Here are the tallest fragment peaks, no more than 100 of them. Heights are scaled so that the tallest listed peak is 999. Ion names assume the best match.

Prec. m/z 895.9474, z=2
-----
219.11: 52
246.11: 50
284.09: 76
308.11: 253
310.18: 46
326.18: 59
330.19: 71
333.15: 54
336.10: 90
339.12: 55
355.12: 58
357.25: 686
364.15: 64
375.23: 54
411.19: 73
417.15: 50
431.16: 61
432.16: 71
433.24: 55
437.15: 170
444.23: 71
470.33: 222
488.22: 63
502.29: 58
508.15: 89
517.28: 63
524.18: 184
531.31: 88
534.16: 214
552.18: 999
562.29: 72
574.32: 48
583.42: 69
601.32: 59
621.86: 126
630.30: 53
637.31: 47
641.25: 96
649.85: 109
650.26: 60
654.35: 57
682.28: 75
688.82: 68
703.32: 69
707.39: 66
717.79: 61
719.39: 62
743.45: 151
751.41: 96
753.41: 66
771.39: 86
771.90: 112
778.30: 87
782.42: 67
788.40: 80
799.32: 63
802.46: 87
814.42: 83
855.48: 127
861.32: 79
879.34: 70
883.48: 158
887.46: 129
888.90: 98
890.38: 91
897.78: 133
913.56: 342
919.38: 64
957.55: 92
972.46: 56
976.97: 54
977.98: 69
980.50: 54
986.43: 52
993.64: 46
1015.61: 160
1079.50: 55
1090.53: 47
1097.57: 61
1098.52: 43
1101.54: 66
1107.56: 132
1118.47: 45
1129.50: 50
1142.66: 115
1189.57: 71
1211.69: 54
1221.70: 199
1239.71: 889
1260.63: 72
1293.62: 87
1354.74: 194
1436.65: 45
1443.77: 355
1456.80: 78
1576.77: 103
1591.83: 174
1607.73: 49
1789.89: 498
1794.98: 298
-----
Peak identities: 308.11: a2; 336.10: b2; 357.25: y3; 437.15: b3; 470.33: y4; 534.16: b4-H2O; 552.18: b4; 583.42: y5; 719.39: y13-H2O^2+; 743.45: y6; 861.32: b7-NH3; 913.56: y8; 1142.66: y10; 1221.70: y11-H2O; 1239.71: y11; 1354.74: y12
Likeliest peptide: C(+119.00)ITDPQTGLC(+57.02)LLPLK
Confidence in the match: probable
Elemental formula: C76H131N19O24S3
Organism: Homo sapiens
Measured neutral mass: 1789.880 Da

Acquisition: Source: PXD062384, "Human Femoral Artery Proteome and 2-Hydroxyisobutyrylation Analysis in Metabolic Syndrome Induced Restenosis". Source organism: Homo sapiens. The enzyme used for digestion was trypsin. The mass spectrometer was timsTOF Pro. Fragment m/z values are singly charged equivalents where a charge could be assigned, and as recorded otherwise.